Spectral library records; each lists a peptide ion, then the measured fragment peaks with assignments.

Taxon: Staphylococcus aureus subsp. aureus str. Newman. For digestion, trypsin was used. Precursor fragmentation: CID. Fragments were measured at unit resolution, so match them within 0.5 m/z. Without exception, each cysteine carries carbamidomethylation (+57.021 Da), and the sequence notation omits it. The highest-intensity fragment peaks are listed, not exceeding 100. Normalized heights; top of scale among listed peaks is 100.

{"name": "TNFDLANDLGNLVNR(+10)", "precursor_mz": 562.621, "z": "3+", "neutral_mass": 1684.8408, "peaks": [[216.09,4,"b2"],[230.08,5],[233.06,7],[251.04,93],[252.15,4],[277.23,5],[299.27,11,"y2"],[301.22,10],[373.32,4],[389.60,4],[391.63,5],[397.34,11],[398.29,63,"y3"],[414.30,4],[444.25,45],[445.17,16],[446.23,14],[462.34,67],[463.39,7],[471.34,4],[473.45,4],[478.33,4,"b4"],[480.68,4],[485.42,10],[487.48,4],[488.55,10],[495.46,5],[502.77,14,"b9²⁺"],[504.36,4],[508.97,4],[511.33,17,"y4"],[512.38,7,"y4 13C"],[513.15,9,"y9²⁺"],[514.14,5],[518.71,6],[520.70,5],[522.20,6],[523.39,7],[524.22,5],[527.76,5],[529.73,8],[531.32,17,"b10²⁺"],[532.15,4],[533.99,10],[535.89,6],[539.79,4],[543.77,8],[544.49,24],[545.35,24],[546.18,4],[547.17,6],[548.43,10,"y10²⁺"],[550.73,14],[551.42,10],[552.59,4],[553.65,11],[581.53,5],[588.40,15,"b11²⁺"],[591.43,16,"b5"],[599.88,5],[622.28,6],[625.52,13,"y5"],[636.30,6],[644.86,100,"b12²⁺"],[645.52,15],[653.31,4],[655.61,7],[656.26,4],[657.17,13],[662.39,14,"b6 or y12²⁺"],[663.22,4],[664.32,5],[665.50,21,"y6-NH3"],[668.09,7],[668.85,4],[673.93,21],[674.63,5],[681.37,12],[682.46,73,"y6"],[683.61,5,"y6 13C"],[693.40,4],[694.47,24,"b13²⁺"],[712.86,4],[716.63,10],[717.61,15],[718.52,4],[727.19,18],[728.52,4],[735.88,15,"y13²⁺"],[744.60,4],[745.59,4],[751.17,4],[752.91,6],[776.60,5],[795.64,5,"y7"],[891.46,58,"b8"],[892.45,5,"b8 13C"],[1073.78,4],[1158.71,5],[1175.65,20,"b11"]]}
Estimated confidence: 99%

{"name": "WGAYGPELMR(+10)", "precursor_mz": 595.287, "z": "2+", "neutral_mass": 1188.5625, "peaks": [[217.22,5],[227.11,5],[244.09,17,"b2"],[270.19,4],[298.16,7],[315.18,33,"b3"],[316.18,5],[343.21,5],[346.22,4],[379.22,3],[429.31,7,"y3"],[433.17,11],[438.32,5],[446.02,3],[450.16,19],[456.35,5],[461.28,5],[473.72,4],[478.25,15,"b4"],[481.33,3],[488.88,3],[495.44,8],[496.59,8],[502.73,29],[503.41,4],[505.99,6],[507.25,16],[509.48,5],[517.31,3,"b5-H2O"],[518.31,5],[529.43,5],[530.51,4],[533.40,10],[534.43,4],[535.33,13,"b5"],[538.21,4],[539.67,4],[549.75,35],[550.41,6],[551.27,4],[557.11,19],[557.85,4],[563.08,6],[566.55,6],[569.31,8],[570.53,4],[572.85,9],[577.18,22],[578.02,14],[583.05,11],[586.16,49,"p-H2O²⁺"],[586.86,89],[607.56,5],[620.31,16],[627.55,3],[646.43,3],[654.47,8],[655.45,35,"y5"],[656.48,4,"y5 13C"],[658.70,5],[659.50,4],[663.81,3],[664.48,10],[668.30,13],[669.02,6],[693.72,4],[706.13,20],[706.89,5],[711.62,16],[712.47,100,"y6"],[722.11,7],[725.47,8],[733.47,14],[734.59,4],[744.55,5],[753.69,7],[755.67,5],[760.27,3],[761.46,4,"b7"],[767.70,9],[784.82,5],[814.58,4],[824.11,12],[826.28,4],[827.42,6],[835.15,54],[836.00,8],[846.61,3],[857.55,4,"y7-H2O"],[874.51,8,"b8"],[875.53,82,"y7"],[883.71,6],[943.74,4],[944.64,11],[945.66,5],[946.60,27,"y8"],[954.60,8],[961.59,14],[962.63,5],[1003.67,15,"y9"]]}
Estimated confidence: 99%

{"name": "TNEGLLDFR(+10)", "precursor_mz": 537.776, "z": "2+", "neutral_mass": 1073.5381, "peaks": [[185.15,8,"y1"],[216.12,19,"b2"],[229.14,7],[249.17,9],[251.23,8],[298.22,9],[328.20,17,"b3-NH3"],[332.27,50,"y2"],[345.23,13,"b3"],[356.18,18],[385.22,15,"b4-NH3"],[395.09,9],[411.53,7],[414.51,7],[446.09,7],[447.29,50,"y3"],[451.43,9],[453.47,11],[457.37,10],[461.32,14],[466.48,11],[470.31,11],[475.44,14],[480.41,12],[484.54,9],[487.30,14],[490.36,8],[493.40,11],[494.47,9],[496.37,14],[497.33,10],[498.33,27,"b5-NH3"],[503.37,8],[506.56,9],[509.38,15],[511.15,9],[512.45,18],[514.45,10],[515.43,24,"b5"],[519.48,51],[520.38,28],[521.35,8],[522.33,8],[523.42,10],[525.70,19],[526.56,7],[528.57,100,"p-H2O²⁺"],[529.41,16],[552.33,7],[559.40,10],[560.40,99,"y4"],[593.25,10],[610.47,7,"b6-H2O"],[611.43,14,"b6-NH3"],[612.41,17],[618.47,17],[621.41,30],[622.16,12],[624.49,39],[625.32,12],[626.72,17],[627.61,9],[628.45,11,"b6"],[640.81,10],[647.48,8],[653.53,8],[659.52,24],[660.51,12],[661.81,14],[662.46,11],[663.20,12],[664.25,8],[672.79,11],[673.50,17,"y5"],[675.14,15],[676.65,7],[678.86,47],[683.63,10],[685.59,25],[689.53,21],[690.48,7],[691.66,8],[699.67,11],[700.48,10],[704.53,16],[725.53,17],[726.48,16],[730.53,77,"y6"],[743.50,27,"b7"],[746.41,8],[777.59,9],[796.65,16],[802.51,23],[803.67,7],[817.68,17],[845.61,30],[846.58,12],[847.55,8],[859.53,66,"y7"],[890.63,7,"b8"]]}
Estimated confidence: 99%

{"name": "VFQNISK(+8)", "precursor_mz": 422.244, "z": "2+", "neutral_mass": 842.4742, "peaks": [[120.04,2,"F immonium"],[137.13,2],[155.15,2],[185.22,1],[219.12,31,"a2"],[224.18,1],[240.26,2],[242.17,4,"y2"],[247.11,24,"b2"],[293.18,1],[301.30,1],[313.29,2],[315.79,2],[329.20,3],[330.19,2],[349.75,2],[355.43,3,"y3"],[357.47,1],[364.26,1],[365.28,2],[372.74,8,"y6²⁺"],[375.24,4,"b3"],[385.53,1],[386.63,1],[387.38,2],[393.32,1],[394.37,3],[395.88,1],[399.67,5],[400.49,2],[401.33,1],[404.14,10],[404.99,7],[405.94,1],[407.01,2],[407.96,2],[410.04,3],[413.02,23,"p-H2O²⁺"],[413.79,8],[415.74,2],[456.16,1],[457.51,1],[466.99,2],[468.34,2],[469.37,14,"y4"],[475.59,2],[476.57,1],[489.47,2],[503.23,1],[505.07,1],[510.70,1],[513.32,4],[514.32,5],[515.42,1],[518.97,3],[523.97,1],[538.61,2],[539.77,1],[540.62,1],[564.40,1],[574.64,1],[579.41,4,"y5-H2O"],[580.40,6,"y5-NH3"],[584.18,2],[585.41,4,"b5-NH3"],[592.48,1],[596.46,10],[597.43,100,"y5"],[598.48,1,"y5 13C"],[602.42,5,"b5"],[628.27,1],[631.44,1],[633.57,1],[671.54,1],[689.47,2,"b6"],[743.56,2],[744.49,19,"y6"]]}
Estimated confidence: 99%